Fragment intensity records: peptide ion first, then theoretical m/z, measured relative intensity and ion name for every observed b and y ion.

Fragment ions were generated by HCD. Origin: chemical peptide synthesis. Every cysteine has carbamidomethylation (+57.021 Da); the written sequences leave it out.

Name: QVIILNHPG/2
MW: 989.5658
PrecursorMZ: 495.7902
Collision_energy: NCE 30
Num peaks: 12
173.092 739 y2
228.134 450 b2
310.151 270 y3
325.685 90 y6++
341.218 170 b3
382.227 40 y7++
424.194 370 y4
454.302 60 b4
537.278 999 y5
650.362 849 y6
763.446 919 y7
862.515 50 y8

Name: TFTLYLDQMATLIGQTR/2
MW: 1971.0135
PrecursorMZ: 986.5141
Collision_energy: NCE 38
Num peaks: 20
175.119 292 y1
249.123 865 b2
276.167 183 y2
350.171 646 b3
404.225 97 y3
461.247 999 y4
463.255 110 b4
574.331 451 y5
626.318 61 b5
687.415 268 y6
739.403 12 b6
788.462 475 y7
859.500 707 y8
990.540 573 y9
1118.599 779 y10
1233.626 792 y11
1346.710 658 y12
1509.773 341 y13
1622.857 49 y14
1723.905 37 y15

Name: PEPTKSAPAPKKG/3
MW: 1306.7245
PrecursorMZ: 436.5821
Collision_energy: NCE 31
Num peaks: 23
204.134 416 y2
215.145 28 y4++
227.103 874 b2
299.190 513 y6++
320.669 42 b6++
324.155 28 b3
332.229 69 y3
334.708 42 y7++
356.187 111 b7++
425.203 42 b4
429.282 666 y4
442.272 97 y9++
492.795 111 y10++
500.319 139 y5
541.322 999 y11++
553.298 55 b5
597.372 583 y6
605.843 42 y12++
668.409 97 y7
711.367 42 b7
755.441 194 y8
883.536 97 y9
984.584 55 y10

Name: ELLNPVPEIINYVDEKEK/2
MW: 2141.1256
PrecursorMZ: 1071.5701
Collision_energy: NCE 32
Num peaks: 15
147.113 70 y1
243.134 330 b2
356.218 120 b3
470.261 150 b4
533.293 50 y4
567.314 140 b5
738.883 170 y12++
747.388 50 y6
910.452 70 y7
1024.495 150 y8
1137.579 120 y9
1250.663 80 y10
1476.758 999 y12
1672.879 310 y14
1786.922 50 y15

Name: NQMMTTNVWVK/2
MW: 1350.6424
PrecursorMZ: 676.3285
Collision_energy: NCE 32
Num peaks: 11
147.113 390 y1
243.109 999 b2
246.181 180 y2
374.149 300 b3
432.261 330 y3
531.329 70 y4
645.372 90 y5
746.420 190 y6
847.467 370 y7
978.508 519 y8
1109.548 659 y9

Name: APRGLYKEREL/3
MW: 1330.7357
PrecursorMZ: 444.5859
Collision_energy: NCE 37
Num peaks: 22
132.102 40 y1
169.097 10 b2
325.198 80 b3
329.687 10 b6++
337.695 50 y5++
382.220 150 b4
417.246 260 y3
419.227 30 y6++
458.256 30 b8++
495.304 629 b5
504.280 20 y8++
536.307 30 b9++
546.288 999 y4
582.330 60 y9++
600.828 30 b10++
630.857 519 y10++
658.367 310 b6
674.383 689 y5
786.462 20 b7
837.446 150 y6
950.531 10 y7
1007.552 60 y8

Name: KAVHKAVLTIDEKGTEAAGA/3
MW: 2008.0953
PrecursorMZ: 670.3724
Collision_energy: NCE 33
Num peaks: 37
147.076 999 y2
200.139 40 b2
218.114 220 y3
282.684 20 b5++
289.151 30 y4
299.208 100 b3
318.203 50 b6++
367.737 140 b7++
424.279 280 b8++
436.267 330 b4
474.803 250 b9++
531.259 10 y11++
531.345 140 b10++
564.362 140 b5
588.859 120 b11++
635.399 110 b6
653.380 70 b12++
704.357 50 y8
717.427 60 b13++
734.467 250 b7
745.938 70 b14++
796.462 40 b15++
833.400 80 y9
847.551 200 b8
855.955 20 y17++
860.983 110 b16++
896.502 220 b17++
932.020 170 b18++
941.007 20 y19++
948.427 180 y10
948.599 110 b9
960.531 40 b19++
1061.683 50 b10
1162.559 80 y12
1176.710 100 b11
1275.643 30 y13
1305.753 80 b12

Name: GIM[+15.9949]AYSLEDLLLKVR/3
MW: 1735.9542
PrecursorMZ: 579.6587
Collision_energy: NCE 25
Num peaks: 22
171.113 250 b2
175.119 20 y1
274.187 30 y2
318.148 270 b3
371.271 40 y6++
389.185 80 b4
402.282 50 y3
428.784 20 y7++
493.306 50 y8++
515.366 60 y4
549.848 90 y9++
552.249 30 b5
593.364 400 y10++
628.450 40 y5
674.895 519 y11++
710.414 829 y12++
741.535 30 y6
783.932 999 y13++
856.561 40 y7
985.604 40 y8
1098.688 10 y9
1185.720 30 y10

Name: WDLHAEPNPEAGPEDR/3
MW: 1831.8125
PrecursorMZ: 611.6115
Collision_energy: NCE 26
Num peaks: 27
175.119 50 y1
258.624 70 y4++
287.135 30 y5++
290.146 40 y2
302.114 10 b2
322.654 30 y6++
376.672 20 b6++
425.198 60 b7++
435.701 999 y8++
482.220 190 b8++
516.241 200 y4
530.746 120 b9++
541.249 60 y10++
552.257 40 b4
573.263 559 y5
595.267 170 b10++
623.294 80 b5
630.786 50 b11++
644.300 859 y6
659.297 20 b12++
752.336 340 b6
773.342 120 y7
849.389 30 b7
870.395 360 y8
963.432 689 b8
1189.527 20 b10
1317.586 10 b12

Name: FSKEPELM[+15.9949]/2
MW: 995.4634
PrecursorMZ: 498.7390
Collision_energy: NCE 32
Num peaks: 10
166.053 999 y1
235.108 40 b2
279.137 230 y2
363.203 60 b3
492.245 170 b4
505.233 240 y4
718.341 100 b6
762.370 110 y6
831.425 90 b7
849.402 180 y7

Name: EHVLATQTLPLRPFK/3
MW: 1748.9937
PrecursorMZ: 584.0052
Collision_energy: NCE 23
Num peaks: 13
267.109 294 b2
366.177 176 b3
379.240 294 y6++
440.730 235 b8++
479.261 118 b4
600.859 118 y10++
636.377 235 y11++
692.919 470 y12++
742.453 646 y13++
757.472 999 y6
779.405 59 b7
880.452 176 b8
971.604 59 y8